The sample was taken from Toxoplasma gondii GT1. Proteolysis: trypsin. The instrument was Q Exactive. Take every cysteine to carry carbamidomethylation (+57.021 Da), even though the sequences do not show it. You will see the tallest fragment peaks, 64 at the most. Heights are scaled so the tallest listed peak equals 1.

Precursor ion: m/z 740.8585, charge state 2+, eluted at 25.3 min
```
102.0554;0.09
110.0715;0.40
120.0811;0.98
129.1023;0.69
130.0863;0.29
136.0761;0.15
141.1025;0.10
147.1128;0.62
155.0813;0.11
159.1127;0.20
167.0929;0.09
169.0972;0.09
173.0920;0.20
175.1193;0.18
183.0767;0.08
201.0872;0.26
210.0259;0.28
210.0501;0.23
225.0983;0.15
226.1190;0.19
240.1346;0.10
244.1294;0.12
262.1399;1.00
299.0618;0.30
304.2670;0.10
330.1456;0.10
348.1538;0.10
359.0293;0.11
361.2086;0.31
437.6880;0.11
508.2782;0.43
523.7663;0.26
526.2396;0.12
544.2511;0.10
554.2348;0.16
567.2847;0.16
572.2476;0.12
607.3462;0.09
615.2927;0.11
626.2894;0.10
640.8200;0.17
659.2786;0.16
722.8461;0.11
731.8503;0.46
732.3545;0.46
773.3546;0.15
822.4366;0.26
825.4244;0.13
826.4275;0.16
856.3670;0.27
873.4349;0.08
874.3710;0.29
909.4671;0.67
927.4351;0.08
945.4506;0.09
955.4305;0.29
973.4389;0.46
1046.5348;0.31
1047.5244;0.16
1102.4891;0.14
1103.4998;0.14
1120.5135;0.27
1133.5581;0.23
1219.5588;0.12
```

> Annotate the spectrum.
262.14: y2, 120.08: imm(F), 129.10: y1-H2O, 909.47: y8, 147.11: y1, 973.44: b9, 732.35: prec-H2O²⁺ 13C, 731.85: prec-H2O²⁺, 508.28: y4, 110.07: imm(H), 1046.53: y9, 361.21: y3, 874.37: b8, 130.09: y1-NH3, 955.43: b9-H2O, 856.37: b8-H2O, 1120.51: b10, 822.44: y7, 201.09: b2, 523.77: y9²⁺, 1133.56: y10, 173.09: a2, 640.82: y11²⁺, 567.28: y10²⁺, 554.23: b5-H2O, 659.28: b6, 225.10: int(SH), 1103.50: b10-H2O 13C, 1102.49: b10-H2O, 572.25: b5, 244.13: y2-H2O, 437.69: b8²⁺, 348.15: b3, 330.15: b6²⁺, 544.25: a5, 607.35: y5, 102.06: a1, 183.08: b2-H2O

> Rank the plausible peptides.
1. EAFSHSSQVFVDK (99%)

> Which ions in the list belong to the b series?
b2, b3, b5, b6, b8, b9 and b10.

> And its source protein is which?
Carbamoylphosphate synthetase (TGGT1_215260, S7UPU1), residues 669 to 681.

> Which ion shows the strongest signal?
Peak m/z 262.1399 -> y2: the last 2 residues (DK), charge 1+.